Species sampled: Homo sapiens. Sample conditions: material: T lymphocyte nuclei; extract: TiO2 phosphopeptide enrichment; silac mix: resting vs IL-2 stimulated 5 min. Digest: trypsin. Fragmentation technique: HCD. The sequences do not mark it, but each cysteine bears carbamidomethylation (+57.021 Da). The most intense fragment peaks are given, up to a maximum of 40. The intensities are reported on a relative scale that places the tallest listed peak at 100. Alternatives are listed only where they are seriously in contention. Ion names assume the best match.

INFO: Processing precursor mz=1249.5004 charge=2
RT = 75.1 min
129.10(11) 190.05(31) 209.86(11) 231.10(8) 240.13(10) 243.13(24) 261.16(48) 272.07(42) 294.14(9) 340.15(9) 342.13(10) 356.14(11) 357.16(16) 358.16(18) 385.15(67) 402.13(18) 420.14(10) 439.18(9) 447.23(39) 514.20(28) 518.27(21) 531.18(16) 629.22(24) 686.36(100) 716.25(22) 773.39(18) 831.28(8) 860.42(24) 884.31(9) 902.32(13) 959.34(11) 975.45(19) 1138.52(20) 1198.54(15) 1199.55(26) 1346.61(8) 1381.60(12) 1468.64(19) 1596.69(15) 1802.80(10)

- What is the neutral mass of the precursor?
  2496.986 Da = 2 × (m/z − 1.00728).

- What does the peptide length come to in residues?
  23 residues.

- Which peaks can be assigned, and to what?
  y1-H2O 129.10
PAA internal 240.13
LE internal 243.13
y2 261.16
b2 272.07
LED-H2O internal 340.15
a3 357.16
LED internal 358.16
b3 385.15
y3 447.23
b4 514.20
y4 518.27
b5 629.22
y6 686.36
b6 716.25
y7 773.39
b7 831.28
y8 860.42
b8-H2O 884.31
b8 902.32
b9 959.34
y9 975.45
y10 1138.52
y12 1381.60
y13 1468.64
y15 1596.69

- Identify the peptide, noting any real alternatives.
    (pyro)-QCLEDSDAGASNEYDSSPAAWNK | very high

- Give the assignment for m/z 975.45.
  The identity of the m/z 975.45 peak is y9: the last 9 residues (DSSPAAWNK), charge 1+.